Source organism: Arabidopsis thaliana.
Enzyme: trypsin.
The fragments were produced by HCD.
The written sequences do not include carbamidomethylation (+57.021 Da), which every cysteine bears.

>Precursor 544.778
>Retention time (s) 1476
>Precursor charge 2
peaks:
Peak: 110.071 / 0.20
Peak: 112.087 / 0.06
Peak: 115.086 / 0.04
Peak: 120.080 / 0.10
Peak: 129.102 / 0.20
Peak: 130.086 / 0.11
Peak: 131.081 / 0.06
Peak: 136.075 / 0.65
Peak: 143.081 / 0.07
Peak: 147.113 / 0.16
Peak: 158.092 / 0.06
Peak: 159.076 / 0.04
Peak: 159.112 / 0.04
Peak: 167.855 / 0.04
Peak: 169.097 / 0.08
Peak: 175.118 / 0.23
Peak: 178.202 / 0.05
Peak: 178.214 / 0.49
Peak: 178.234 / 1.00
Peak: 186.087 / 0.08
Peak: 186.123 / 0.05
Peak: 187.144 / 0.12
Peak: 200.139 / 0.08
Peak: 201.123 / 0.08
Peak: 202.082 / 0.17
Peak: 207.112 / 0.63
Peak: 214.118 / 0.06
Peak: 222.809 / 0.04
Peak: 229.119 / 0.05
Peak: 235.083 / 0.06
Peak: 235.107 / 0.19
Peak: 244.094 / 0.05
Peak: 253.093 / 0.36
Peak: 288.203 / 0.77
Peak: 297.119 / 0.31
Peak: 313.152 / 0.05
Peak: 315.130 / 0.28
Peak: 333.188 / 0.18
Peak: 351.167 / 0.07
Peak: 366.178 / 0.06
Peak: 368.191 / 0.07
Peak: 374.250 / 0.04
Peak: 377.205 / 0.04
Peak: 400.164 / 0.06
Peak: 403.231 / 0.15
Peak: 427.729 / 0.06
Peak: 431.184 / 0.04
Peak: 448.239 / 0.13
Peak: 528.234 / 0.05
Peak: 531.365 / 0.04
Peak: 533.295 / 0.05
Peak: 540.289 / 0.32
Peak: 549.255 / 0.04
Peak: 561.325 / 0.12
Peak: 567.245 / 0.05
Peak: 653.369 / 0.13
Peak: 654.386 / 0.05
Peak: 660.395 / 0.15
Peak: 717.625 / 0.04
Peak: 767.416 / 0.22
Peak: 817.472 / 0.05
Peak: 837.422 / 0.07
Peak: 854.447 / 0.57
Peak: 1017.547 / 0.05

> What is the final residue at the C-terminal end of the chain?
It is arginine (R).

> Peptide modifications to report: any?
No, nothing to report.

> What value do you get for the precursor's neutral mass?
Taking the proton mass 1.00728 off the m/z and then multiplying by 2 gives 1087.541 Da.

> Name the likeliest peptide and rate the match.
1. AYSNIHDLR, confident

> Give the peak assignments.
* 288.203 = y2
* 136.075 = imm. Y
* 207.112 = a2
* 854.447 = y7
* 253.093 = int HD
* 540.289 = y4
* 175.118 = y1
* 767.416 = y6
* 110.071 = imm. H
* 235.107 = b2
* 202.082 = int SN
* 403.231 = y3
* 653.369 = y5
* 201.123 = int DL-CO
* 837.422 = y7-NH3
* 427.729 = y7++
* 366.178 = int IHD
* 112.087 = imm. R-NH3
* 158.092 = y1-NH3
* 229.119 = int DL

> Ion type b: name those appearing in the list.
b2.

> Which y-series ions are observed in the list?
y1, y2, y3, y4, y5, y6 and y7.

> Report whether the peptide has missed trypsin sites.
Zero.

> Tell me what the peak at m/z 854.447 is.
That's y7 at m/z 854.447, in other words the last 7 residues (SNIHDLR), charge 1+.